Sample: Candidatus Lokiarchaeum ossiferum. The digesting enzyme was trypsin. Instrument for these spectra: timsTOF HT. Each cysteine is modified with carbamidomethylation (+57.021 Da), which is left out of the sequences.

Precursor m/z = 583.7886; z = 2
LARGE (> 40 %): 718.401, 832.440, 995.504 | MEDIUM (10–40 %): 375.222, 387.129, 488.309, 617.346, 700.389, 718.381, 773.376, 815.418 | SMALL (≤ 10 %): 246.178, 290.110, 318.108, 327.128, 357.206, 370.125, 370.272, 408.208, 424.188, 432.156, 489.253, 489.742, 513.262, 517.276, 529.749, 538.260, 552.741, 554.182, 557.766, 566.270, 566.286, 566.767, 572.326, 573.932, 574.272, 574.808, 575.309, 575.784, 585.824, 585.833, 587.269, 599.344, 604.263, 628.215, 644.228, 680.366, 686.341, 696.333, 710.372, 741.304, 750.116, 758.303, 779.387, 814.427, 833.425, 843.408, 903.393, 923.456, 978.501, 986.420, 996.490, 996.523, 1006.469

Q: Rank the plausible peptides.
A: GNYNTEIEVK (confidence 99%)

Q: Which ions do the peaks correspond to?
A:
| m/z | ion |
|---|---|
| 246.18 | y2 |
| 318.11 | b3-17 |
| 375.22 | y3 |
| 408.21 | y7-17^2+ |
| 432.16 | b4-17 |
| 488.31 | y4 |
| 489.25 | y8-18^2+ |
| 489.74 | y8-17^2+ |
| 599.34 | y5-18 |
| 617.35 | y5 |
| 700.39 | y6-18 |
| 718.40 | y6 |
| 814.43 | y7-18 |
| 815.42 | y7-17 |
| 832.44 | y7 |
| 903.39 | b8-18 |
| 995.50 | y8 |

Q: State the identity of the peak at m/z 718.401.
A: For m/z 718.401, the assignment is y6: the last 6 residues (TEIEVK), charge 1+.

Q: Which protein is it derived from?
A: Methyl-accepting chemotaxis protein (NEF87_001963, A0ABY6HQQ4), residues 362 to 371.

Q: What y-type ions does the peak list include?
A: y2, y3, y4, y5, y6, y7 and y8.